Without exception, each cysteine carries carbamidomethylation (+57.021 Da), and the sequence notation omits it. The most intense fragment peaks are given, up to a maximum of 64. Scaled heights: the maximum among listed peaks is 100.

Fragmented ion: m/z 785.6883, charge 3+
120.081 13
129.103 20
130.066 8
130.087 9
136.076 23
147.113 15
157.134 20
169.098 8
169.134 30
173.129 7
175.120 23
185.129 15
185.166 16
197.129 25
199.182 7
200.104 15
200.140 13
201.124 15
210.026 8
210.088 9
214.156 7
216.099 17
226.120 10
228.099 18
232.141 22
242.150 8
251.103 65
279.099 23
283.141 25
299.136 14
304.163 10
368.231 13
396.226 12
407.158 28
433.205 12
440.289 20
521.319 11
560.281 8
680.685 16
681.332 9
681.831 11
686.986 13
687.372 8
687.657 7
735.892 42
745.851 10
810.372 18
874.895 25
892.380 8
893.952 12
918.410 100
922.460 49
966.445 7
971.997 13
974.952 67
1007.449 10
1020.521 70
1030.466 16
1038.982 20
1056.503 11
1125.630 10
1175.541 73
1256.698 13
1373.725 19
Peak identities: y1 at 175.120, y2 at 304.163, y3 at 433.205, y7 at 892.380, y11(2+) at 681.332, y12(2+) at 745.851, y13(2+) at 810.372, y14(2+) at 874.895, y15(2+) at 918.410, y16(2+) at 974.952, y17(2+) at 1038.982, b2 at 279.099, b3 at 407.158, y16-NH3(2+) at 966.445, y17-NH3(2+) at 1030.466, a2 at 251.103, immonium Y at 136.076, y11(2+) M+1 at 681.831
Best match: DYQLSEEEARIEALCDEER
Chance of being right: 0.99
Molecular formula: C96H151N27O40S

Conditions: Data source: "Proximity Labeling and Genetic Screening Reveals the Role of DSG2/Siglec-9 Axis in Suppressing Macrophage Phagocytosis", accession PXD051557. Species sampled: Homo sapiens. Conditions of this sample: strain: A375 melanoma cell line; material: cells; extract: streptavidin enrichment of biotinylated proteins. For digestion, trypsin was used. Acquisition: HCD on Q Exactive.